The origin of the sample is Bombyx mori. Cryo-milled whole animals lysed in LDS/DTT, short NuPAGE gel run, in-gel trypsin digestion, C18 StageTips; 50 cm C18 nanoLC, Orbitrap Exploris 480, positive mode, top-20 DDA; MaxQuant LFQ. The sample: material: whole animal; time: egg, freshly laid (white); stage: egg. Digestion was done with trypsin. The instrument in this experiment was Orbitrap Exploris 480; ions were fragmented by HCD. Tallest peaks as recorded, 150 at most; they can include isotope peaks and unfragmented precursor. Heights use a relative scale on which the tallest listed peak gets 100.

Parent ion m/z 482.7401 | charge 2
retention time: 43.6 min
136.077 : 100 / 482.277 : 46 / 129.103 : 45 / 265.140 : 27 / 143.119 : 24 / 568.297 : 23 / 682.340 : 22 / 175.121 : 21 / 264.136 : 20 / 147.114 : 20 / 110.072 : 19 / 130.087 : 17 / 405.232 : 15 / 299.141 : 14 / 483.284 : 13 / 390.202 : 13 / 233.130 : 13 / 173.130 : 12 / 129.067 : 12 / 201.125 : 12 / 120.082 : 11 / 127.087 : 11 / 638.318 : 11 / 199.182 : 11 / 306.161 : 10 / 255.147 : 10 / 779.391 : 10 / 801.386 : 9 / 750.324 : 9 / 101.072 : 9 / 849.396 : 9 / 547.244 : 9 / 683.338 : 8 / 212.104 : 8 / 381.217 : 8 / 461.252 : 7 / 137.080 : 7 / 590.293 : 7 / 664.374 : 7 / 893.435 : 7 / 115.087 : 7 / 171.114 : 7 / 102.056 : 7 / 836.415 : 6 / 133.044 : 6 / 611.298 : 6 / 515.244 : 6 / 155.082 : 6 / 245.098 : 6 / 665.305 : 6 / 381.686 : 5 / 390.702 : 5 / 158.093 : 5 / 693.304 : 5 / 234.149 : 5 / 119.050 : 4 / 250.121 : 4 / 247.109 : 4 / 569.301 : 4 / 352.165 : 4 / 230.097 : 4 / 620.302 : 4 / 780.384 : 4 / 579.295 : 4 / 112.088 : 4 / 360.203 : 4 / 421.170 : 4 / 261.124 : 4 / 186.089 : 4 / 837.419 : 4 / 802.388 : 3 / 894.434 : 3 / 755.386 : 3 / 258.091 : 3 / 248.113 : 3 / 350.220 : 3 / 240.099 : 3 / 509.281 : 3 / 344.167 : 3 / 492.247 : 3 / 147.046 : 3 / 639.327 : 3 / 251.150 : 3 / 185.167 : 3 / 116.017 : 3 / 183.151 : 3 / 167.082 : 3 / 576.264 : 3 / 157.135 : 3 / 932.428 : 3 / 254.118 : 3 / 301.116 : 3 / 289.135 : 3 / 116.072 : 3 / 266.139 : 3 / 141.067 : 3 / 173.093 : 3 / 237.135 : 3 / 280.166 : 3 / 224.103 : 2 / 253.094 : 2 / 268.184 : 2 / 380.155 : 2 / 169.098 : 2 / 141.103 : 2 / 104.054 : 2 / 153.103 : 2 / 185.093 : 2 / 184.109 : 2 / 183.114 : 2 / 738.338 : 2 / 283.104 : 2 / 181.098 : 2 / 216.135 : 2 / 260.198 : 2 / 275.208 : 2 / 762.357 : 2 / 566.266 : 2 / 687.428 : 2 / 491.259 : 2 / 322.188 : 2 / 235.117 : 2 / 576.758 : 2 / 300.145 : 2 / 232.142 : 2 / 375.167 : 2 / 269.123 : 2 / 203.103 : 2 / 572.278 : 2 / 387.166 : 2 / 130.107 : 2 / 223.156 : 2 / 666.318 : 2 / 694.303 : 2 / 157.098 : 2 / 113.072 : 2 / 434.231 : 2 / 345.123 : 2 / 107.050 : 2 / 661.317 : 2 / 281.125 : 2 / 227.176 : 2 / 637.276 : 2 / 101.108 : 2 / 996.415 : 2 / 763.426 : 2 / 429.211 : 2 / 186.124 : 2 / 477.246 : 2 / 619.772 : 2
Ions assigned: 175.121 is y1 +R; 306.161 is y2 +M; 405.232 is y3 +V; 568.297 is y4 +Y; 682.340 is y5 +N; 779.391 is y6 +P; 390.202 is y6++; 836.415 is y7 +G; 893.435 is y8 +G; 129.067 is b2 +AG; 186.089 is b3 +G; 289.135 is y2-NH3; 665.305 is y5-NH3; 762.357 is y6-NH3; 381.686 is y6-NH3++; 380.155 is b5-NH3; 101.072 is a2; 158.093 is a3; 212.104 is internal-GGP; 375.167 is internal-PNY; 104.054 is M immonium; 112.088 is R-NH3 immonium; 136.077 is Y immonium; 137.080 is Y immonium isotope; 390.702 is y6++ isotope; 569.301 is y4 isotope; 683.338 is y5 isotope; 837.419 is y7 isotope; 894.434 is y8 isotope
Top candidate: AGGPNYVMR
ID confidence: 99%
Theoretical neutral mass: 963.4596 Da
Precursor mass error: +6.2 ppm
Explained intensity: 32%
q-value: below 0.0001
Source protein: Multifunctional fusion protein (101741966, A0A8R1WLM8)
Residues: 533-541
Taxon: Bombyx mori
Precursor neutral mass: 963.466 Da
Order taken from the database: none